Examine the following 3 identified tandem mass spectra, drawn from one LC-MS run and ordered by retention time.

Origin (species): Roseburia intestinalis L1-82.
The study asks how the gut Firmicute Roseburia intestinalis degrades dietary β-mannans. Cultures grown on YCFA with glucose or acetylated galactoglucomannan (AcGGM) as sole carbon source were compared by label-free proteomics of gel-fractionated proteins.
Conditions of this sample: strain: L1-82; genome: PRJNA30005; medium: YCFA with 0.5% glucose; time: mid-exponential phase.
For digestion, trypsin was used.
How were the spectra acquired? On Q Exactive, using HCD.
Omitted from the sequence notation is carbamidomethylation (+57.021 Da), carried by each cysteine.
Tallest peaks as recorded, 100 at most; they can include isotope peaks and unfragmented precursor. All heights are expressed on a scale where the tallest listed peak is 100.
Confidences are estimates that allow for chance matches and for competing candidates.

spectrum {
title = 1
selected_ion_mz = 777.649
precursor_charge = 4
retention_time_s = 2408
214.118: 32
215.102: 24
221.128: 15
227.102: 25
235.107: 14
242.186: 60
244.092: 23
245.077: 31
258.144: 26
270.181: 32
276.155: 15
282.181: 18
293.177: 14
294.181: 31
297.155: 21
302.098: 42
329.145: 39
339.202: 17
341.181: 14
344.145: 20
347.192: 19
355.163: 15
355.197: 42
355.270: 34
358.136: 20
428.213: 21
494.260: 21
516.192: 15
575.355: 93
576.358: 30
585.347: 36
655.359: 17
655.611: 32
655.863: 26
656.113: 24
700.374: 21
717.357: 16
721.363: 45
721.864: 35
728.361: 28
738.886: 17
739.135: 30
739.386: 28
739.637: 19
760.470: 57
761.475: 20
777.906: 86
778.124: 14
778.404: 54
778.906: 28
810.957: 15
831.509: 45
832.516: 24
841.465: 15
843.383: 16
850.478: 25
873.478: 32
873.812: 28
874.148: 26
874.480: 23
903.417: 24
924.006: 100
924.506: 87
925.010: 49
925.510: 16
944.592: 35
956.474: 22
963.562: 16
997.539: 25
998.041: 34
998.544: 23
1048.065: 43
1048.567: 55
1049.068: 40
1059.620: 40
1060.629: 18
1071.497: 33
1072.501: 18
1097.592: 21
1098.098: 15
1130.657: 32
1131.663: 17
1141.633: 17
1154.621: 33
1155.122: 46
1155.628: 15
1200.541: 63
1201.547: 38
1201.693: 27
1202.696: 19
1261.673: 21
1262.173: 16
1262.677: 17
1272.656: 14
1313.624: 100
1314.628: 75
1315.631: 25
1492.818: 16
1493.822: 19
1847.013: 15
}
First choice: NAGDEVDVNVTFPEKYQAADLAGKPALFK
P(correct): 0.99
Next best: none
Fragment matches: 244.09 is internal AGD | 282.18 is internal PAL | 294.18 is y2+ | 302.10 is internal GDE | 329.15 is internal DVN | 344.15 is internal DEV | 355.20 is internal PEK | 358.14 is b4+ | 428.21 is internal VDVN | 575.36 is y5+ | 576.36 is y5+ M+1 | 717.36 is internal PEKYQA | 760.47 is y7+ | 761.48 is y7+ M+1 | 810.96 is y15++ | 831.51 is y8+ | 832.52 is y8+ M+1 | 924.01 is y17++ | 924.51 is y17++ M+1 | 925.01 is y17++ M+2 | 925.51 is y17++ M+3 | 944.59 is y9+ | 997.54 is y18++ | 998.04 is y18++ M+1 | 998.54 is y18++ M+2 | 1048.07 is y19++ | 1048.57 is y19++ M+1 | 1049.07 is y19++ M+2 | 1059.62 is y10+ | 1060.63 is y10+ M+1 | 1097.59 is y20++ | 1098.10 is y20++ M+1 | 1130.66 is y11+ | 1131.66 is y11+ M+1 | 1154.62 is y21++ | 1155.12 is y21++ M+1 | 1155.63 is y21++ M+2 | 1201.69 is y12+ | 1202.70 is y12+ M+1 | 1261.67 is y23++ | 1262.17 is y23++ M+1 | 1262.68 is y23++ M+2 | 1492.82 is y14+ | 1493.82 is y14+ M+1 | 1847.01 is y17+

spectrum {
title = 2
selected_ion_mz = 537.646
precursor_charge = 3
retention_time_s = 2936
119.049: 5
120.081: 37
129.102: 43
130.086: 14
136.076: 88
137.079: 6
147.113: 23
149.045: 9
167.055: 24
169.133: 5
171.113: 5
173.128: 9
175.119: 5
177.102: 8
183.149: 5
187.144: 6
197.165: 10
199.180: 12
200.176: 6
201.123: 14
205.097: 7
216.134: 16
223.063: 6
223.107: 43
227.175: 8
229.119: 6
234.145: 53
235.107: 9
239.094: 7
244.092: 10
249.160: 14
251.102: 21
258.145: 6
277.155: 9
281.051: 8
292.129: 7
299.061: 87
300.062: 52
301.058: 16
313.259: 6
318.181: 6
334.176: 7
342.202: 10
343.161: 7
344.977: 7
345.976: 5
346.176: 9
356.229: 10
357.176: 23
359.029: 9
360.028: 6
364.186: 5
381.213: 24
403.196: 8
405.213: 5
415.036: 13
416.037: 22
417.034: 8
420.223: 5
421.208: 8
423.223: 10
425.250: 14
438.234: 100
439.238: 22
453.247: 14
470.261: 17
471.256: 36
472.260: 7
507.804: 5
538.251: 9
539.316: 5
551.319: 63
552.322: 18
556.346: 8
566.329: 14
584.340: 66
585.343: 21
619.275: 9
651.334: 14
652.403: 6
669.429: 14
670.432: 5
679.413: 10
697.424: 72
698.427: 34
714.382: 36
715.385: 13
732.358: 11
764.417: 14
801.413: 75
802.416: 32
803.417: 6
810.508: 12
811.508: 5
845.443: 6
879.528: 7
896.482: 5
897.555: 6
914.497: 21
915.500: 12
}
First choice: KVQDLLLSYIGFSK
P(correct): 0.99
Next best: none
Fragment matches: 120.08 is F immonium | 129.10 is y1-H2O+ | 130.09 is y1-NH3+ | 136.08 is Y immonium | 137.08 is Y immonium M+1 | 147.11 is y1+ | 171.11 is internal IG | 173.13 is internal LS-CO | 177.10 is internal GF-CO | 199.18 is internal LL-CO | 200.18 is a2+ | 201.12 is internal LS | 205.10 is internal GF | 216.13 is y2-H2O+ | 223.11 is internal SY-CO | 227.18 is internal LL | 229.12 is internal DL | 234.15 is y2+ | 235.11 is internal FS | 244.09 is internal QD | 249.16 is internal YI-CO | 251.10 is internal SY | 277.16 is internal YI | 292.13 is internal GFS | 318.18 is internal IGF | 334.18 is internal YIG | 342.20 is internal DLL | 343.16 is internal VQD | 356.23 is b3+ | 357.18 is internal QDL | 364.19 is y3-NH3+ | 381.21 is y3+ | 405.21 is internal IGFS | 420.22 is y4-H2O+ | 421.21 is y4-NH3+ | 438.23 is y4+ | 439.24 is y4+ M+1 | 453.25 is b4-H2O+ | 470.26 is internal QDLL | 471.26 is b4+ | 472.26 is b4+ M+1 | 551.32 is y5+ | 552.32 is y5+ M+1 | 556.35 is a5+ | 566.33 is b5-H2O+ | 584.34 is b5+ | 585.34 is b5+ M+1 | 669.43 is a6+ | 670.43 is a6+ M+1 | 679.41 is b6-H2O+ | 697.42 is b6+ | 698.43 is b6+ M+1 | 714.38 is y6+ | 715.39 is y6+ M+1 | 801.41 is y7+ | 802.42 is y7+ M+1 | 803.42 is y7+ M+2 | 810.51 is b7+ | 811.51 is b7+ M+1 | 879.53 is b8-H2O+ | 896.48 is y8-H2O+ | 914.50 is y8+ | 915.50 is y8+ M+1

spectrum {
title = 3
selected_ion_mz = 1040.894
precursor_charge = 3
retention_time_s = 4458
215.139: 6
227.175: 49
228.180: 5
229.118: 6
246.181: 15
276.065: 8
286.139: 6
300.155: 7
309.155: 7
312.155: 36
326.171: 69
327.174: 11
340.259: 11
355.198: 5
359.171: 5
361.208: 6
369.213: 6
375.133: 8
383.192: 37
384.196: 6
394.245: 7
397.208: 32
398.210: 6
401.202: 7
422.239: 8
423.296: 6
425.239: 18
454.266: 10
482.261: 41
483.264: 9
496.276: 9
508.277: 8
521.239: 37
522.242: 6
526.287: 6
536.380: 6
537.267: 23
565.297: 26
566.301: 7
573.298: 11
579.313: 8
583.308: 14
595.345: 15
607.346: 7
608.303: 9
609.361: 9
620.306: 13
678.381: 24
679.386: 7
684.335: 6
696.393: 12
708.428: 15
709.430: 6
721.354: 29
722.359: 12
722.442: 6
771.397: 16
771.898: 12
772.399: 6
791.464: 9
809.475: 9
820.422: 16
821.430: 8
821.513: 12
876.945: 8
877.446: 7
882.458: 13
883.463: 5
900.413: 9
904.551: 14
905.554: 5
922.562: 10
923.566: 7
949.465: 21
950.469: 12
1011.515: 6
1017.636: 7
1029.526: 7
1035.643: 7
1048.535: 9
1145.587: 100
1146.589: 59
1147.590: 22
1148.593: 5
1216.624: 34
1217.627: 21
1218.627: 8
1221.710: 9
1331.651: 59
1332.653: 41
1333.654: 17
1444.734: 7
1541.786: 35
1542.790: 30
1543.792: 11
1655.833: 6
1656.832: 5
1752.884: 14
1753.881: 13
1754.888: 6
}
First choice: LLLPVDAVTIADFPNPIDAPVEVTVCDVK
P(correct): 0.99
Next best: none
Fragment matches: 215.14 is internal TI | 227.18 is b2+ | 228.18 is b2+ M+1 | 229.12 is internal ID | 246.18 is y2+ | 276.07 is internal CD | 286.14 is internal VDA | 300.16 is internal IAD | 309.16 is internal PNP | 312.16 is internal PVD | 326.17 is internal PID | 327.17 is internal PID M+1 | 340.26 is b3+ | 359.17 is internal FPN | 361.21 is y3+ | 375.13 is internal VCD | 383.19 is internal PVDA | 384.20 is internal PVDA M+1 | 397.21 is internal PIDA | 398.21 is internal PIDA M+1 | 401.20 is internal TIAD | 422.24 is internal PNPI | 423.30 is internal LLPV | 425.24 is internal LPVD | 482.26 is internal PVDAV | 483.26 is internal PVDAV M+1 | 521.24 is y4+ | 522.24 is y4+ M+1 | 526.29 is internal PVEVT | 536.38 is b5+ | 537.27 is internal PNPID | 573.30 is y10++ | 583.31 is internal PVDAVT | 608.30 is internal PNPIDA | 620.31 is y5+ | 721.35 is y6+ | 722.36 is y6+ M+1 | 722.44 is b7+ | 771.40 is y14++ | 771.90 is y14++ M+1 | 772.40 is y14++ M+2 | 820.42 is y7+ | 821.43 is y7+ M+1 | 821.51 is b8+ | 876.95 is y16++ | 877.45 is y16++ M+1 | 904.55 is b9-H2O+ | 905.55 is b9-H2O+ M+1 | 922.56 is b9+ | 923.57 is b9+ M+1 | 949.47 is y8+ | 950.47 is y8+ M+1 | 1017.64 is b10-H2O+ | 1035.64 is b10+ | 1048.54 is y9+ | 1145.59 is y10+ | 1146.59 is y10+ M+1 | 1147.59 is y10+ M+2 | 1148.59 is y10+ M+3 | 1216.62 is y11+ | 1217.63 is y11+ M+1 | 1218.63 is y11+ M+2 | 1221.71 is b12+ | 1331.65 is y12+ | 1332.65 is y12+ M+1 | 1333.65 is y12+ M+2 | 1444.73 is y13+ | 1541.79 is y14+ | 1542.79 is y14+ M+1 | 1543.79 is y14+ M+2 | 1655.83 is y15+ | 1656.83 is y15+ M+1 | 1752.88 is y16+ | 1753.88 is y16+ M+1 | 1754.89 is y16+ M+2